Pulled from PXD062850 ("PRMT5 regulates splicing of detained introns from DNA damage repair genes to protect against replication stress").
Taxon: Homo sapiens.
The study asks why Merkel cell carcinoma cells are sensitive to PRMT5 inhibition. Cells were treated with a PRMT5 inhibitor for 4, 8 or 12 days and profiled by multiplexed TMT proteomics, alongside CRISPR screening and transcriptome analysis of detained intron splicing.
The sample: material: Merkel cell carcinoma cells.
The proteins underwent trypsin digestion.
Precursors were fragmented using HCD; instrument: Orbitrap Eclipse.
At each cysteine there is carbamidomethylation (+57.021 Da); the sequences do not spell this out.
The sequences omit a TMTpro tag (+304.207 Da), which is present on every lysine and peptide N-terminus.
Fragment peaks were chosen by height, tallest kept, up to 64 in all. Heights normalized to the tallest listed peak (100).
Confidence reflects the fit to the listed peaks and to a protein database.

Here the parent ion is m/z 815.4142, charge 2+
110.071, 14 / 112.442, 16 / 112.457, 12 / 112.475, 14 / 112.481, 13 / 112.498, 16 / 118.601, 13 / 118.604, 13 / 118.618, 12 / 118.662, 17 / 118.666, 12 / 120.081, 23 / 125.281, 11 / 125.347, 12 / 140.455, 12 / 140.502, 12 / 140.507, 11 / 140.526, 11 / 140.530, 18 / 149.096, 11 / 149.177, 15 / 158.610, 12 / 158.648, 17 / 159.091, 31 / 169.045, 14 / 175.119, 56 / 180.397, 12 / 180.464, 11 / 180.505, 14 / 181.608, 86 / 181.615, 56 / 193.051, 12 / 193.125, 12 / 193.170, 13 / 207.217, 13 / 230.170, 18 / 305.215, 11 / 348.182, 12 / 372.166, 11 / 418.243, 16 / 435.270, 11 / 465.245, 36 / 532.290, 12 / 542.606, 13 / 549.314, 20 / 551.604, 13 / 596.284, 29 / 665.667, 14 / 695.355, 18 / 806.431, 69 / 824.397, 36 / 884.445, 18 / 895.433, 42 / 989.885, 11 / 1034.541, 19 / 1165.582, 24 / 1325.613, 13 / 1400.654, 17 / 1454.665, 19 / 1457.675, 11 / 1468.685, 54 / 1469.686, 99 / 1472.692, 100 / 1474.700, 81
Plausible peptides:
1) CMVEAWNFLR [almost certain]
Modified residues: only the fixed ones; Elemental formula: C67[13C]7H113N17[15N]2O18S2; Calculated mass: 1628.8128 Da; Share of listed intensity explained: 31%; From protein: Protein ELYS (AHCTF1, Q8WYP5); Residues: 888-897; Organism: Homo sapiens; Precursor neutral mass: 1628.814 Da; Residues the ladder does not order: F8-L9
Annotation: {"y6": 806.431, "y1": 175.119, "b5": 895.433, "b1": 465.245, "b4": 824.397, "imm. W": 159.091, "b2": 596.284, "y9": 1165.582, "imm. F": 120.081, "y4": 549.314, "y8": 1034.541, "b3": 695.355, "y3-NH3": 418.243, "y4-NH3": 532.290, "y3": 435.270, "intact tag": 305.215, "int(AWN)": 372.166}